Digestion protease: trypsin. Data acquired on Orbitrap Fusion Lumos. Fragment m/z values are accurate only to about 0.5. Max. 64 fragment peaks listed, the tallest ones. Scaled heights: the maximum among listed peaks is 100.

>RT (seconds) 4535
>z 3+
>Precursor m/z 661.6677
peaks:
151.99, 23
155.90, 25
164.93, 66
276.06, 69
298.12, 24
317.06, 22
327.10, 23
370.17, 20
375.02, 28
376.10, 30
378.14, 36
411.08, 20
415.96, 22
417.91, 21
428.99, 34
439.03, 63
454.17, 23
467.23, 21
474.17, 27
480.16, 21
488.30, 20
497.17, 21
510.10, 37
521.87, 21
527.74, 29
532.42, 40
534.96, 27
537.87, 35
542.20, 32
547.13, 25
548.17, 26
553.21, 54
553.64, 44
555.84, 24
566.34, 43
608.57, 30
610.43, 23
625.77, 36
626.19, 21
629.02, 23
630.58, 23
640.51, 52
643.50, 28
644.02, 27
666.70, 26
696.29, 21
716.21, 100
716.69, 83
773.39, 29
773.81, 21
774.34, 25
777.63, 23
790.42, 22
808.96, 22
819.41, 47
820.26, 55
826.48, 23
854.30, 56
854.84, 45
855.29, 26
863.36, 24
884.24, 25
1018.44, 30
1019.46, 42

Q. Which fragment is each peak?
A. b(2) = 276.06, y(3) = 317.06, y(10)(3+) = 378.14, a(3) = 411.08, b(3) = 439.03, y(4) = 454.17, y(8)(2+) or b(8)-H2O(2+) = 474.17, y(5) = 553.21, y(10)(2+) = 566.34, y(12)(2+) = 666.70, y(13)(2+) = 716.69, y(14)(2+) = 773.39, y(7) = 819.41, y(15)(2+) = 854.30, y(9) = 1018.44

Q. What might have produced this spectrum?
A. M(ox)QYIVNSLAQHEVHAAR, 99%

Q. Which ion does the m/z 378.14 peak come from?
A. The ion at m/z 378.14 is y(10)(3+), corresponding to the last 10 residues (LAQHEVHAAR), charge 3+.

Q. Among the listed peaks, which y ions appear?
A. y3, y4, y5, y7, y9, y10, y12, y13, y14 and y15.

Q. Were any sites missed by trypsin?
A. Missed cleavages: none.

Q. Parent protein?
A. Outer membrane protein assembly factor BamD (bamD, Q0KBQ3), residues 180 to 196.